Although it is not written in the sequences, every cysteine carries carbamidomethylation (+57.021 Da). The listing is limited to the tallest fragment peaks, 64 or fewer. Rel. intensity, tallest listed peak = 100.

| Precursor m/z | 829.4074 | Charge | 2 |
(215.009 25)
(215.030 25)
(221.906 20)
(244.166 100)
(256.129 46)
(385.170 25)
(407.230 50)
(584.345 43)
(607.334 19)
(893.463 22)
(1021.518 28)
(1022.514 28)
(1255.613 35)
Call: ATTESFEDGLK(lac)YPK
Match confidence: low
Not ruled out: n/a
Explained peaks: {"y(2)": 244.166, "b(3)-H2O": 256.129, "b(4)-H2O": 385.170, "y(3)": 407.230, "y(4)": 607.334, "y(8)": 1021.518, "y(8) 13C": 1022.514, "y(10)": 1255.613}

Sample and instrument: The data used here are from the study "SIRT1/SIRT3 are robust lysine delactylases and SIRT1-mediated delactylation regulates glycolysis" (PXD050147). Species sampled: Homo sapiens. Conditions of this sample: strain: HepG2; material: cells; health: hepatoblastoma; genotype: wild type; extract: lysine lactylation peptide enrichment (pan anti-Kla). Digestion: trypsin. Peptides were fragmented with HCD and the spectra were recorded on Q Exactive HF.